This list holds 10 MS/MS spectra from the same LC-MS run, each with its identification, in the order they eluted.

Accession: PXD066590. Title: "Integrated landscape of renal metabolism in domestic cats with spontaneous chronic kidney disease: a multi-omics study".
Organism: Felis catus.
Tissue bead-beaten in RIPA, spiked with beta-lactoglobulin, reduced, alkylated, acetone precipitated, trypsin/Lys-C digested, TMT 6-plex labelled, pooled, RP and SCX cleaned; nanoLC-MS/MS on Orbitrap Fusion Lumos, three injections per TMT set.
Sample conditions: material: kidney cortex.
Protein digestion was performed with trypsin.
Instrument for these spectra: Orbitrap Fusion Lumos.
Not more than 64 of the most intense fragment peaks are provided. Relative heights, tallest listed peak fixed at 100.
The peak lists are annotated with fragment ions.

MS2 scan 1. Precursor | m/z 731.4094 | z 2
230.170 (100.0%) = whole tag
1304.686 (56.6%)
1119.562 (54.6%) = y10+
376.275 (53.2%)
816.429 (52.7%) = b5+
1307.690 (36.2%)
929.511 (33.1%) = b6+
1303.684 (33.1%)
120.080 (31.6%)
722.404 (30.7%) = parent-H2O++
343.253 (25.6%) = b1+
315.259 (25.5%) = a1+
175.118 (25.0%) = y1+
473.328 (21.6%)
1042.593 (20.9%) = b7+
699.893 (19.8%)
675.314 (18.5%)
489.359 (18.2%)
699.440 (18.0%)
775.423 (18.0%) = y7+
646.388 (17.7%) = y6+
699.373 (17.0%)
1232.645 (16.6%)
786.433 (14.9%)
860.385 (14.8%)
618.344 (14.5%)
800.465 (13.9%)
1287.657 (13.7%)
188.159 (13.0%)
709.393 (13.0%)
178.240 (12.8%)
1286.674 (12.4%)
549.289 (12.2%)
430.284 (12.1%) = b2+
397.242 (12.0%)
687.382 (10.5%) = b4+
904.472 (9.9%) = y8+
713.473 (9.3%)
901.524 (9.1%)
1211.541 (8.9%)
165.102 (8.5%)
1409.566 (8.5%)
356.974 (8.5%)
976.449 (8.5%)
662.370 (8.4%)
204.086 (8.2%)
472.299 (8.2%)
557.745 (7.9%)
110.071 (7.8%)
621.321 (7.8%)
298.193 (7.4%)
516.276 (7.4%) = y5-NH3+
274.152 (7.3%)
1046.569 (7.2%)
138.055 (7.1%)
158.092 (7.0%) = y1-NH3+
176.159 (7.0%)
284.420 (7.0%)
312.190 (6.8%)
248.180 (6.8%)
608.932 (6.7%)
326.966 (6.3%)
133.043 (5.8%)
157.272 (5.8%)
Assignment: (+229.16)-LSQEEILGSTR
Reliability: secure
PTMs: a TMT 6/10/11-plex tag on the N-terminus
Molecular formula: C59[13C]4H109N16[15N]O22
Precursor mass error: +0.3 ppm
Bond coverage: 8 of 10
Protein match: Kinesin light chain (KLC4, A0ABI8AI97)
Species: Felis catus

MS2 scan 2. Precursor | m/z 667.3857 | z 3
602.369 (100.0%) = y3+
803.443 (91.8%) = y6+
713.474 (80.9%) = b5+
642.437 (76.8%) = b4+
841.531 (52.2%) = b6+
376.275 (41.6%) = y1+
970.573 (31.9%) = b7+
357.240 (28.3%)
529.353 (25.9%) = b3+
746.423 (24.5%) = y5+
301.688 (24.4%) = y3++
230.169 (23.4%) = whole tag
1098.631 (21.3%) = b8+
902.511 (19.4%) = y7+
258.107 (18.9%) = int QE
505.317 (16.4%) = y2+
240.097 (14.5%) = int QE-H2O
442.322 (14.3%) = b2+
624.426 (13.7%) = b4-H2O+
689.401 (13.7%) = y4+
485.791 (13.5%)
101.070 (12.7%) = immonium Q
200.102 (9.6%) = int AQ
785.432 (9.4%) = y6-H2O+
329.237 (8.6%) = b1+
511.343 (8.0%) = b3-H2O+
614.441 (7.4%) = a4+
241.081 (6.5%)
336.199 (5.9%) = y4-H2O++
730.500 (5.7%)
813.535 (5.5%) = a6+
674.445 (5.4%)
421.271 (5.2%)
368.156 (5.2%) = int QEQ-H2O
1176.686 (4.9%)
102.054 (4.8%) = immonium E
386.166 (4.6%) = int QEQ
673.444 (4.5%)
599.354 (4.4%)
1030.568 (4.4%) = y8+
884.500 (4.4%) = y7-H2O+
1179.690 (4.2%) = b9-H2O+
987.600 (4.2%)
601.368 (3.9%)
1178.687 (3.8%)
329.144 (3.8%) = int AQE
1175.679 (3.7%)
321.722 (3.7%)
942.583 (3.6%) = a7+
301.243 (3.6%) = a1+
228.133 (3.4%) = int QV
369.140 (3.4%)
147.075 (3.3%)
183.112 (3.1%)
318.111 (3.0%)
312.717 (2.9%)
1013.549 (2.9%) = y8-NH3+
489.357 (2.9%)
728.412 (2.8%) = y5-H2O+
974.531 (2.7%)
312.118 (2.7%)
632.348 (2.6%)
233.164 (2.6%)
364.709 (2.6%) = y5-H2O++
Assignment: (+229.16)-VLSLAQEQVGGSPEK(+229.16)
Reliability: secure
PTMs: a TMT 6/10/11-plex tag on the N-terminus and a TMT 6/10/11-plex tag on K15
Molecular formula: C82[13C]8H152N20[15N]2O28
Precursor mass error: -0.1 ppm
Bond coverage: 14 of 14
Protein match: C4a anaphylatoxin (A0ABI7YU38)
Species: Felis catus

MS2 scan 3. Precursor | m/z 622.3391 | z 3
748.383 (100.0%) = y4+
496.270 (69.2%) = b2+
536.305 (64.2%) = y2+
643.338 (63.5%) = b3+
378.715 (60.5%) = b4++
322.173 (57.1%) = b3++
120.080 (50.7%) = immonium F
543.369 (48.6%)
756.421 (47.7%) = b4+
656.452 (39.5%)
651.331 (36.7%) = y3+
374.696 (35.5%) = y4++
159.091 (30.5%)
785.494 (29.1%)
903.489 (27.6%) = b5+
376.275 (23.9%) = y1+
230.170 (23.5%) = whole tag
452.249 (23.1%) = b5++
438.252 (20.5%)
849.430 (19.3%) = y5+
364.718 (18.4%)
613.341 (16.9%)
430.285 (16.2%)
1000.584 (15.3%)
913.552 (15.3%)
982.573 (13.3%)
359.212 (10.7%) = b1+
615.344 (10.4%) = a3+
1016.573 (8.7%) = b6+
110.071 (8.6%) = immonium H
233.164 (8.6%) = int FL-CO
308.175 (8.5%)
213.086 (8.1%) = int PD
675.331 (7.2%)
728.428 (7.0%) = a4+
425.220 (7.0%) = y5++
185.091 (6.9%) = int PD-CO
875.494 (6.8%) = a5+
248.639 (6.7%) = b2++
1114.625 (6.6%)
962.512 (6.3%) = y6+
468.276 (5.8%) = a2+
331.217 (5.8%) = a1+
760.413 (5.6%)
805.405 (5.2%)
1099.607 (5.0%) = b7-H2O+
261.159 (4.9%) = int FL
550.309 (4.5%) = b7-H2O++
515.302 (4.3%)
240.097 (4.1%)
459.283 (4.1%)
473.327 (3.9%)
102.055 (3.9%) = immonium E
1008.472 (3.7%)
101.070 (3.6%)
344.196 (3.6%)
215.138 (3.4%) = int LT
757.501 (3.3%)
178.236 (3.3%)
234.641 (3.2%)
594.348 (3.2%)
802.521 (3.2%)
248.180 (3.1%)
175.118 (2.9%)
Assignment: (+229.16)-EHFLFLTPDC(+57.02)K(+229.16)
Reliability: secure
PTMs: a TMT 6/10/11-plex tag on the N-terminus, carbamidomethylation on C10 and a TMT 6/10/11-plex tag on K11
Molecular formula: C81[13C]8H135N17[15N]2O22S
Precursor mass error: -0.2 ppm
Bond coverage: 10 of 10
Protein match: Cystatin kininogen-type domain-containing protein (KNG1, A0ABI7ZEX4)
Species: Felis catus

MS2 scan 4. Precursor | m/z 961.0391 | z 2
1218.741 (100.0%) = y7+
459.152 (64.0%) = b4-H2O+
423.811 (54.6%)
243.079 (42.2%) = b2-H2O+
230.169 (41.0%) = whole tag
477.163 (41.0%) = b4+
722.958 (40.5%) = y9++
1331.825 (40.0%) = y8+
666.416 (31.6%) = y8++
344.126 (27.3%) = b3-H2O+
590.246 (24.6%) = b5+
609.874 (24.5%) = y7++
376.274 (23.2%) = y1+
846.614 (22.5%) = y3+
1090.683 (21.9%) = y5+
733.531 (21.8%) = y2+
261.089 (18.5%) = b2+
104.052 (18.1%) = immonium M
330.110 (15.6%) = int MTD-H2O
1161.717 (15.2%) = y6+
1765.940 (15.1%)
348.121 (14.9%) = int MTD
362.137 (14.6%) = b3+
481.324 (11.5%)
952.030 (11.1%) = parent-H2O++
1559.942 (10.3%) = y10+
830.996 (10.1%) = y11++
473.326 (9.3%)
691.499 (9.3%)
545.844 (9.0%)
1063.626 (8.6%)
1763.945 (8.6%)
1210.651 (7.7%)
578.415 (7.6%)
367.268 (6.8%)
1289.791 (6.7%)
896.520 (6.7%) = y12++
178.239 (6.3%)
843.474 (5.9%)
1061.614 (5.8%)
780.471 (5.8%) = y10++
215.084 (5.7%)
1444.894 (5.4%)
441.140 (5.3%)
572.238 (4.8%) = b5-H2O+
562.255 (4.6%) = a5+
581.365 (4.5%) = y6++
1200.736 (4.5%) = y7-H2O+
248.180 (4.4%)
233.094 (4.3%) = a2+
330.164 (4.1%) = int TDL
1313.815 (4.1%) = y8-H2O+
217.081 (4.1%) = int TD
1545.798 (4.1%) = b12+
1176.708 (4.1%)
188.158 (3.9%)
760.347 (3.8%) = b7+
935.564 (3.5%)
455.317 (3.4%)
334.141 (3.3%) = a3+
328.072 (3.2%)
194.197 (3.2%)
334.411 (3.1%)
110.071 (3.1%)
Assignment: (+42.01)-SMTDLLGAEDIK(+229.16)K(+229.16)
Reliability: secure
PTMs: acetylation on the N-terminus, a TMT 6/10/11-plex tag on K12 and a TMT 6/10/11-plex tag on K13
Molecular formula: C78[13C]8H147N17[15N]2O27S
Precursor mass error: -0.4 ppm
Bond coverage: 11 of 12
Protein match: Parvalbumin alpha (PVALB, P80079)
Species: Felis catus

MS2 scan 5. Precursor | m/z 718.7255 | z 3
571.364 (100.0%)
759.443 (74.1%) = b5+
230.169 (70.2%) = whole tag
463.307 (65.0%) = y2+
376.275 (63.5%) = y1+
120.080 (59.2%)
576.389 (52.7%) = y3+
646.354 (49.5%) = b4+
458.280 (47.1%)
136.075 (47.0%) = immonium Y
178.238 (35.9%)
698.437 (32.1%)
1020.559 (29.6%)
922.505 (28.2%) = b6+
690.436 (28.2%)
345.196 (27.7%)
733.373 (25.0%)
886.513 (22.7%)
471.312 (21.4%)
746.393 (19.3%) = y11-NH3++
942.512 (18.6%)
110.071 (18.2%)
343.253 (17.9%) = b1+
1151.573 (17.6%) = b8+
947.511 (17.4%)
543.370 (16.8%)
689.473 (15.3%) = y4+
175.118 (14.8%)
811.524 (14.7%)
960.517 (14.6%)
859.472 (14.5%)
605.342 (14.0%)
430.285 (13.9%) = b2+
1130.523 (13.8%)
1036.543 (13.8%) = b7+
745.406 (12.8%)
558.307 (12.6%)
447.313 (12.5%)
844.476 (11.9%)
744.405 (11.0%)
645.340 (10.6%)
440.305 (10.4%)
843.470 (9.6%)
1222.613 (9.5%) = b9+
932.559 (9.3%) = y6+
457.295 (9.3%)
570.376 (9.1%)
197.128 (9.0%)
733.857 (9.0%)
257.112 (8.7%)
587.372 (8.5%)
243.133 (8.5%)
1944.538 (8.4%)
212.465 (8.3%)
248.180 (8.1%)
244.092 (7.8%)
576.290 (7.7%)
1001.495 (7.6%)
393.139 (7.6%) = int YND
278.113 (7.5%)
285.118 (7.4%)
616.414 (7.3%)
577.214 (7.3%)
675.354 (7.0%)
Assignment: (+229.16)-LSSELYNDANELLSK(+229.16)
Reliability: secure
PTMs: a TMT 6/10/11-plex tag on the N-terminus and a TMT 6/10/11-plex tag on K15
Molecular formula: C89[13C]8H158N20[15N]2O32
Precursor mass error: -3.5 ppm
Bond coverage: 12 of 14
Protein match: MACPF domain-containing protein (C8A, A0ABI8A625)
Species: Felis catus

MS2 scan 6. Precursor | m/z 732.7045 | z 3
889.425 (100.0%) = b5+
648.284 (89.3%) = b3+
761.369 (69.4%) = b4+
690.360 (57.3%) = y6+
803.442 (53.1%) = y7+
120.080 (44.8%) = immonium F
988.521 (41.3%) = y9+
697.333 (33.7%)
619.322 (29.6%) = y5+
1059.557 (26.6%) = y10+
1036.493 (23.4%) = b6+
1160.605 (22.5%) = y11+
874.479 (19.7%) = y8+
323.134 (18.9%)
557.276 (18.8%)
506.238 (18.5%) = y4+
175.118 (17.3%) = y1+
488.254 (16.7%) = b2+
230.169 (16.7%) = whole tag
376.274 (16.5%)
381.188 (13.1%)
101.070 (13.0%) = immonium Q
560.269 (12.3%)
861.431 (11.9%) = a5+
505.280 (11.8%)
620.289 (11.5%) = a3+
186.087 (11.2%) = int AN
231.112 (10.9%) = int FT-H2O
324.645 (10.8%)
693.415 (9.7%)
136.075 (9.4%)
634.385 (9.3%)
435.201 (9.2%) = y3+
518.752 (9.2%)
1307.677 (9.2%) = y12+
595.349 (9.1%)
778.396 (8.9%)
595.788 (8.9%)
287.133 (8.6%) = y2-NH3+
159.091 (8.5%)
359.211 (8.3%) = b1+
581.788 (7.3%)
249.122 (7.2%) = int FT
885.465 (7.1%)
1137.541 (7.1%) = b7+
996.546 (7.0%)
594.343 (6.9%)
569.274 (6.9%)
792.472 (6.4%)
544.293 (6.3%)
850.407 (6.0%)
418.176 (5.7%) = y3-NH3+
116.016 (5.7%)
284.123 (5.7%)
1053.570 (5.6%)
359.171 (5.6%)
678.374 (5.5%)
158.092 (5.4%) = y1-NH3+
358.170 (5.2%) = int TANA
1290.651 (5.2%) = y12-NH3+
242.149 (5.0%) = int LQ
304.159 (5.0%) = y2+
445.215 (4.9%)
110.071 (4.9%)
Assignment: (+229.16)-EEC(+57.02)LQFTANALALAMER
Reliability: secure
PTMs: a TMT 6/10/11-plex tag on the N-terminus and carbamidomethylation on C3
Molecular formula: C91[13C]4H155N24[15N]O30S2
Precursor mass error: -0.0 ppm
Bond coverage: 16 of 16
Protein match: proteasome endopeptidase complex (PSMB6, A0ABI7ZXK9)
Species: Felis catus

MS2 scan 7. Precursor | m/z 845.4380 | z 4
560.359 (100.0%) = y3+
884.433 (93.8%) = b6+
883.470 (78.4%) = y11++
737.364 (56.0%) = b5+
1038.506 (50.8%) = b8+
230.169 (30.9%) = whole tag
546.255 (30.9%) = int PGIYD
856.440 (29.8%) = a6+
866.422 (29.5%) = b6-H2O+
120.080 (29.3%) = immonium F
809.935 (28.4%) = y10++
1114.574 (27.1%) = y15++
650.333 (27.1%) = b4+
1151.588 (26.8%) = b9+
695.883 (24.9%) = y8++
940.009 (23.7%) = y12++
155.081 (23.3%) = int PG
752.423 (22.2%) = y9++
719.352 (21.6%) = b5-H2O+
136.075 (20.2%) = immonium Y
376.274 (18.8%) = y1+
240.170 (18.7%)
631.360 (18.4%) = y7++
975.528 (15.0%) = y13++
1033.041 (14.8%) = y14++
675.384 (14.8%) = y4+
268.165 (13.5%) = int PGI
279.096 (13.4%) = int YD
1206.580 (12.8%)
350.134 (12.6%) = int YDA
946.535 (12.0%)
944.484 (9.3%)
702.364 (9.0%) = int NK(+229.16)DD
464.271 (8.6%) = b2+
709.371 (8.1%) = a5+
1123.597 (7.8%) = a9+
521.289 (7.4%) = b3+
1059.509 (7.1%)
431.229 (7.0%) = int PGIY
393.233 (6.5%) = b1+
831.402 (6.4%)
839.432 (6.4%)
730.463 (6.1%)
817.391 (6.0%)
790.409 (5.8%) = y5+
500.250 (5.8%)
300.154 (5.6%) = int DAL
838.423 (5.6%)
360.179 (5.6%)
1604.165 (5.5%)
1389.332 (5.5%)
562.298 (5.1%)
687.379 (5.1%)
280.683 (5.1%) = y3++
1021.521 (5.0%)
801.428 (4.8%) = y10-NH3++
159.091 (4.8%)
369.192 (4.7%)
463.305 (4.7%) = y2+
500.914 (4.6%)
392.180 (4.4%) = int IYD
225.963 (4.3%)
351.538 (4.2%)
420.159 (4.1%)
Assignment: (+229.16)-YAGESFPGIYDALFDIENK(+229.16)DDPSK(+229.16)
Reliability: secure
PTMs: a TMT 6/10/11-plex tag on the N-terminus, a TMT 6/10/11-plex tag on K19 and a TMT 6/10/11-plex tag on K24
Molecular formula: C146[13C]12H235N30[15N]3O48
Precursor mass error: -1.4 ppm
Bond coverage: 21 of 23
Protein match: Folate hydrolase 1 (FOLH1, A0ABI7Y0K5)
Species: Felis catus

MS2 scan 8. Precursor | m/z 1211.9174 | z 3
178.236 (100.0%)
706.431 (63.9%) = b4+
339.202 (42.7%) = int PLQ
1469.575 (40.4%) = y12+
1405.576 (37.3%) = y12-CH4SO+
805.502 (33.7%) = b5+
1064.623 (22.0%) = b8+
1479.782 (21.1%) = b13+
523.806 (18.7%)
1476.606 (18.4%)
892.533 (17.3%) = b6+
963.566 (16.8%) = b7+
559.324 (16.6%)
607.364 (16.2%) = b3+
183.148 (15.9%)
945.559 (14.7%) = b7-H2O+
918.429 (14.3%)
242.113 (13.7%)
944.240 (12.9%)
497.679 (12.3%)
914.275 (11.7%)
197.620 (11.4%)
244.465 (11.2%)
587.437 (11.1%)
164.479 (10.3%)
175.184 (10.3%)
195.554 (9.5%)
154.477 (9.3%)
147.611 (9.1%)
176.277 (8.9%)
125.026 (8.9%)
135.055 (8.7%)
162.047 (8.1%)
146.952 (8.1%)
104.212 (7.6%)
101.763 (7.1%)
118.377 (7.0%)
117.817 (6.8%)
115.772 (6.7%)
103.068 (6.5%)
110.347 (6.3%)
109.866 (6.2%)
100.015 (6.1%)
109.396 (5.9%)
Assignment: (+229.16)-YTIVVSATASDAAPLQYLAPYSGC(+57.02)SM(+15.99)GEYFR
Reliability: probable
PTMs: a TMT 6/10/11-plex tag on the N-terminus, carbamidomethylation on C24 and oxidation on M26
Molecular formula: C160[13C]4H246N37[15N]O51S2
Precursor mass error: -1.8 ppm
Bond coverage: 8 of 30
Protein match: ATP synthase subunit alpha (ATP5F1A, A0ABI7YD11)
Species: Felis catus

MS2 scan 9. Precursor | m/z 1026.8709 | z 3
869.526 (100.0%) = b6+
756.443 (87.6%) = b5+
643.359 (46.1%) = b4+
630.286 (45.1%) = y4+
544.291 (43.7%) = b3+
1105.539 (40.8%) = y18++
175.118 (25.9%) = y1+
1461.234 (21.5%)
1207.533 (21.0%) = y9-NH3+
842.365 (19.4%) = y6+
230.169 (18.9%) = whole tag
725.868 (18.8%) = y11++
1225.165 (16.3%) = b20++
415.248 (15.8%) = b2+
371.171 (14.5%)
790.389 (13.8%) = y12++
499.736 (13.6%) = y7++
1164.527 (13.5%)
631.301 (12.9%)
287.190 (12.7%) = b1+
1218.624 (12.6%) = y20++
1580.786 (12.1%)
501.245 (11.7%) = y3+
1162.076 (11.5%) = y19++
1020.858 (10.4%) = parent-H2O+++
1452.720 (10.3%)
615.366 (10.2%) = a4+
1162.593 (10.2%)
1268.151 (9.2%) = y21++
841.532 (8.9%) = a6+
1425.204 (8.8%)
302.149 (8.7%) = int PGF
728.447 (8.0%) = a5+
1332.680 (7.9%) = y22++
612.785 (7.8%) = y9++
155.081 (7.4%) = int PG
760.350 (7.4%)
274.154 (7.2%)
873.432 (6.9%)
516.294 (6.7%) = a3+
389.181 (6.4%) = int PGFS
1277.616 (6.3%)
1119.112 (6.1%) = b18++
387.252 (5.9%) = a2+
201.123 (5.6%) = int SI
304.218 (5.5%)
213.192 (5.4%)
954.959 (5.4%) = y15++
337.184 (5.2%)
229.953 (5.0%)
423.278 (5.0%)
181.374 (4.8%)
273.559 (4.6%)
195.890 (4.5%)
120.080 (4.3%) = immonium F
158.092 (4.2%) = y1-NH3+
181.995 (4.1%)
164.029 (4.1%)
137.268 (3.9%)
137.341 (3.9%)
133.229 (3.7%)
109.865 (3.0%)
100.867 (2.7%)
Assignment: (+229.16)-GQEVLIPGFSIEELLPERPDEYYR
Reliability: secure
PTMs: a TMT 6/10/11-plex tag on the N-terminus
Molecular formula: C138[13C]4H217N32[15N]O43
Precursor mass error: -0.1 ppm
Bond coverage: 15 of 23
Protein match: Carbonic anhydrase (CA12, A0ABI7ZJ38)
Species: Felis catus

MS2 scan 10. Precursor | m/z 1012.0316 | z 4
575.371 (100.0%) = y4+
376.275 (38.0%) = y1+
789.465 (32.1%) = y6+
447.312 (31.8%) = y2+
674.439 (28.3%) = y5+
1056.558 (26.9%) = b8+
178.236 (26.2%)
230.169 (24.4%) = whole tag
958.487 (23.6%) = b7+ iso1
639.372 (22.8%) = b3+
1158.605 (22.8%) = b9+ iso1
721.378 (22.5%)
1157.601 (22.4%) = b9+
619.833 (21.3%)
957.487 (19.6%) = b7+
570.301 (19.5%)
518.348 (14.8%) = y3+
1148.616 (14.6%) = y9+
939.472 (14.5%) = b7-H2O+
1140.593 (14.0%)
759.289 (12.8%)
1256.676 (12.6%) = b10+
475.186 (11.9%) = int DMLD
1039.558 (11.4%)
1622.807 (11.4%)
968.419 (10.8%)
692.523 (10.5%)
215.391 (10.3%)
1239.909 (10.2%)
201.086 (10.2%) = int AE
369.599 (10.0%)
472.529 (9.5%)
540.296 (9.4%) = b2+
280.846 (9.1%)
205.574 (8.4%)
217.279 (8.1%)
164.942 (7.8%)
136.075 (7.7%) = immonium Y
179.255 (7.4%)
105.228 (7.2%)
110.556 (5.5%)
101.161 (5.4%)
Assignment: (+229.16)-YFVSSGSVTVNADSSVQLLAEEAVTLDMLDVGAAK(+229.16)
Reliability: probable
PTMs: a TMT 6/10/11-plex tag on the N-terminus and a TMT 6/10/11-plex tag on K35
Molecular formula: C172[13C]8H292N40[15N]2O60S
Precursor mass error: -1.1 ppm
Bond coverage: 13 of 34
Protein match: ATP synthase F(1) complex subunit delta, mitochondrial (ATP5F1D, A0ABI7ZYB1)
Species: Felis catus